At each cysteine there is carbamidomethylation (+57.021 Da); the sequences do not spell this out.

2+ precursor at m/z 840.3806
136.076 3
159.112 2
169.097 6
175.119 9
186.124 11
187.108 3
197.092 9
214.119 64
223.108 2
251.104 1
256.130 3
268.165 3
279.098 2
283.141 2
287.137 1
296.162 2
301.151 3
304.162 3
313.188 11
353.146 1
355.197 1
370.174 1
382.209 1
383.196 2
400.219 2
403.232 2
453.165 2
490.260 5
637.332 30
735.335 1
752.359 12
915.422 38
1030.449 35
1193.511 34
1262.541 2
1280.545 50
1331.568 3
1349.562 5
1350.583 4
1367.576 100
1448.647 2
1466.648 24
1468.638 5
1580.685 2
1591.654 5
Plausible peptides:
1) VNVSSYDYDFSVER, 0.99
Mods: none
Mass error: -0.5 ppm
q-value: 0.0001
Taxon: Trichoplusia ni
Observed mass: 1678.747 Da
Order not fixed by the main ion series: none
Explained peaks: 175.119 [y1] | 304.162 [y2] | 403.232 [y3] | 490.260 [y4] | 637.332 [y5] | 752.359 [y6] | 915.422 [y7] | 1030.449 [y8] | 1193.511 [y9] | 1280.545 [y10] | 1367.576 [y11] | 1466.648 [y12] | 1580.685 [y13] | 214.119 [b2] | 313.188 [b3] | 400.219 [b4] | 287.137 [y2-NH3] | 735.335 [y6-NH3] | 1262.541 [y10-H2O] | 1349.562 [y11-H2O] | 1448.647 [y12-H2O] | 197.092 [b2-NH3] | 296.162 [b3-NH3] | 382.209 [b4-H2O] | 383.196 [b4-NH3] | 186.124 [a2] | 159.112 [int VS-CO] | 169.097 [int VS-H2O] | 187.108 [int VS] | 223.108 [int SY-CO] | 251.104 [int SY] | 279.098 [int YD] | 283.141 [int NVS-H2O] | 301.151 [int NVS] | 453.165 [int SSYD] | 136.076 [Y immonium]

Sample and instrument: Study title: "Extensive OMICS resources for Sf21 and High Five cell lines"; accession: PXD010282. The study's record names Spodoptera frugiperda and Trichoplusia ni. Digestion of the proteins employed trypsin. The software merged each recognised isotope cluster into one peak at charge 1.